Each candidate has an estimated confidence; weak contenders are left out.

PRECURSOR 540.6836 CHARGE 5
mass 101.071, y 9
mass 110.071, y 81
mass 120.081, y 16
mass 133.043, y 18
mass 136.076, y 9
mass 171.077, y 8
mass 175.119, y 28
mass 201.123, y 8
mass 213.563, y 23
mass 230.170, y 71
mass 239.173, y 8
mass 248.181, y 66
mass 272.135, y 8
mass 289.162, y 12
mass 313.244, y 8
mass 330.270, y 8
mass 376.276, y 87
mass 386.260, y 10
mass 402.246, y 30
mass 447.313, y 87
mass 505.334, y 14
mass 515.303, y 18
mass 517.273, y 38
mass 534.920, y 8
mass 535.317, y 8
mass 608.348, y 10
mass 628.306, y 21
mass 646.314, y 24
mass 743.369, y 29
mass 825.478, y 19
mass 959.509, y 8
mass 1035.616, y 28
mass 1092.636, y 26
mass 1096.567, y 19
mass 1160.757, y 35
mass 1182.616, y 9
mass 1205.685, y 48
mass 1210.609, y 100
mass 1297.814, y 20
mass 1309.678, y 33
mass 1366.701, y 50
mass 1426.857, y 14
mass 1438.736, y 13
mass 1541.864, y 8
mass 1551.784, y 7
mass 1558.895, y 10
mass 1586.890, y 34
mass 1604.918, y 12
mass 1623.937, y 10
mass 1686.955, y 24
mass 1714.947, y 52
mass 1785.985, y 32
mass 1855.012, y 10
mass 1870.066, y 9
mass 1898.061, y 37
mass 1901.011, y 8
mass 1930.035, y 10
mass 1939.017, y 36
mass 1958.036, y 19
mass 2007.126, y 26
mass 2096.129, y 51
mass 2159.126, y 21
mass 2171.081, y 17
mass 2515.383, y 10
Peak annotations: 175.119 -> y1, 289.162 -> y2, 402.246 -> y3, 517.273 -> y4, 646.314 -> y5, 743.369 -> y6, 505.334 -> b2, 1160.757 -> b6, 1297.814 -> b7, 1426.857 -> b8, 1586.890 -> b9, 1714.947 -> b10, 1785.985 -> b11, 272.135 -> y2-NH3, 628.306 -> y5-H2O, 330.270 -> a1, 1558.895 -> a9, 1686.955 -> a10, 101.071 -> imm(Q), 110.071 -> imm(H), 120.081 -> imm(F), 133.043 -> imm(C(cam)), 230.170 -> cleaved tag
What it could be:
#1 K[+229.1629]FQGIK[+229.1629]HEC[+57.0215]QANGPEDLNR 75%
#2 [+229.1629]-KFQGIK[+229.1629]HEC[+57.0215]QANGPEDLNR 15%
The fragments leave the site open.
Protein: Destrin (DSTN, P60981) | Measured neutral mass: 2698.382 Da

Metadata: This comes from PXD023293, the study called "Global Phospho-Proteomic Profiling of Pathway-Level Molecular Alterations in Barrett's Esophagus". Origin (species): Homo sapiens. Experimental condition: material: esophageal biopsy; multiplexed: Barrett's esophagus, paired adjacent normal and non-Barrett's control biopsies. Proteolytic enzyme: trypsin. The instrument in this experiment was Q Exactive HF-X. Processing: isotope clusters collapsed and converted to charge 1; other peaks left as measured.